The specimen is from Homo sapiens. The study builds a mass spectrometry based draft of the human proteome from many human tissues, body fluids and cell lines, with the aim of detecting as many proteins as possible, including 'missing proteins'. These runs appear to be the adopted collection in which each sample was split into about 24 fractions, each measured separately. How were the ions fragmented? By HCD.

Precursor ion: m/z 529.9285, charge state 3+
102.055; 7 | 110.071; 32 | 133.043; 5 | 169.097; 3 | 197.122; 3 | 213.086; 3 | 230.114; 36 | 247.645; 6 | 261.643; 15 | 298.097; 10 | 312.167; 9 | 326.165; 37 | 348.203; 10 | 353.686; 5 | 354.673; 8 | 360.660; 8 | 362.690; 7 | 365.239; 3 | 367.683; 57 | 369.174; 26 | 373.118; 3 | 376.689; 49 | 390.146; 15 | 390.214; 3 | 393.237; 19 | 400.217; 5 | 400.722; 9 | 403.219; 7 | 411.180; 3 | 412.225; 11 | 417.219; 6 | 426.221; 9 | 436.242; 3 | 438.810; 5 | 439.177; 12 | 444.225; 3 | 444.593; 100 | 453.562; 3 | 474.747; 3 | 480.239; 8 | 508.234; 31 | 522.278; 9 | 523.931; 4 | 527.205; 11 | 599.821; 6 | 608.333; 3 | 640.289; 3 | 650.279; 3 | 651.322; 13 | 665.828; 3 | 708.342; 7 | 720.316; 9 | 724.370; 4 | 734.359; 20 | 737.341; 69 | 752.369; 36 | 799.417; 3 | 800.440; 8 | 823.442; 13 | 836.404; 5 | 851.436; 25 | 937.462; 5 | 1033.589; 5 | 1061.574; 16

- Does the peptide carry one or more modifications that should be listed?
  Yes, this peptide has carbamidomethylation on C11.

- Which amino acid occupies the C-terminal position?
  Asparagine, written N.

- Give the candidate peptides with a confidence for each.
  1. RVHEETVPLHC[Carbamidomethyl]PN: 0.99

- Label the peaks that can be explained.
  - immonium E, 102.055
- immonium H, 110.071
- immonium C(cam), 133.043
- b3++, 197.122
- y2-NH3+, 213.086
- y2+, 230.114
- b4++, 261.643
- int(HC[Carbamidomethyl]), 298.097
- b5++, 326.165
- int(PLH), 348.203
- y6-NH3++, 360.660
- a3+, 365.239
- b6-H2O++, 367.683
- y6++, 369.174
- y3-NH3+, 373.118
- b6++, 376.689
- y3+, 390.146
- b3+, 393.237
- int(LHC[Carbamidomethyl]), 411.180
- b7-H2O++, 417.219
- b7++, 426.221
- b8++, 474.747
- int(PLHC[Carbamidomethyl]), 508.234
- b4+, 522.278
- y4+, 527.205
- b10++, 599.821
- y5+, 640.289
- b5+, 651.322
- y6-NH3+, 720.316
- a6+, 724.370
- b6-H2O+, 734.359
- y6+, 737.341
- b6+, 752.369
- a7+, 823.442
- y7+, 836.404
- b7+, 851.436
- y8+, 937.462
- b9+, 1061.574

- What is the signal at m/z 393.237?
  mz=393.237; ion=b3+; description=the first 3 residues (RVH), charge 1+